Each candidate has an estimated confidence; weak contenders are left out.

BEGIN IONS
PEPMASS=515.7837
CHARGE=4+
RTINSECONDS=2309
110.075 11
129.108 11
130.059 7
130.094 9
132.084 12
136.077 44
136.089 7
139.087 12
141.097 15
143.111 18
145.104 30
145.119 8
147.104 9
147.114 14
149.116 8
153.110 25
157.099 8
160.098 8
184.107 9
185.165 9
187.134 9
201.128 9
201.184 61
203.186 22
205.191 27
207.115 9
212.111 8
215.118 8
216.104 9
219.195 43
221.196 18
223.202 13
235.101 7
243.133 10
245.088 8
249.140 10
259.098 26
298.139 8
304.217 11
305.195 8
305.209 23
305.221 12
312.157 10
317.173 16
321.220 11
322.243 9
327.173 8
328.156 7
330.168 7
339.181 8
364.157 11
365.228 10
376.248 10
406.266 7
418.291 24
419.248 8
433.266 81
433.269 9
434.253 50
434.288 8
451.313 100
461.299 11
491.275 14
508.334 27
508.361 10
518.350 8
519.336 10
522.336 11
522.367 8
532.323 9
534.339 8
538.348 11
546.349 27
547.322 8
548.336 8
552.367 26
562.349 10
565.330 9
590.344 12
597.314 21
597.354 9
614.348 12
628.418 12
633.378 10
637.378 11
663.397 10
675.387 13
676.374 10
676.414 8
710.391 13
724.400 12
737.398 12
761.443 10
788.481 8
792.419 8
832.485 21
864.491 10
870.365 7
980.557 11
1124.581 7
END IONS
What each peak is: y1 at 451.31; y3 at 637.38; y4 at 724.40; y5^2 at 419.25; b1 at 433.27; b2 at 546.35; b3 at 633.38; b4 at 761.44; b5 at 832.49; b7 at 1124.58; y1-NH3 at 434.29; a2 at 518.35; Y immonium at 136.08; tag ion at 305.21
First choice: [iTRAQ8plex]-QISQAYEVLSDAK[iTRAQ8plex] - 90%
Mods: an iTRAQ 8-plex tag on the N-terminus and an iTRAQ 8-plex tag on K13; Calculated monoisotopic mass: 2059.1411 Da; Mass error: -17.2 ppm; Bond coverage: 10 of 12; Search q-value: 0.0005

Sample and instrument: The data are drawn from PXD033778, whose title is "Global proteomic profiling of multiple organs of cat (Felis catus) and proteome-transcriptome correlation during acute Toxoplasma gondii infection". Species of origin: Felis catus. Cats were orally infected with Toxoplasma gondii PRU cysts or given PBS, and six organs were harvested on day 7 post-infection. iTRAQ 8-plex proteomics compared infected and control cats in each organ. Experimental condition: time: 7 days post-infection. The proteins underwent trypsin digestion. Mass spectrometer: TripleTOF 5600.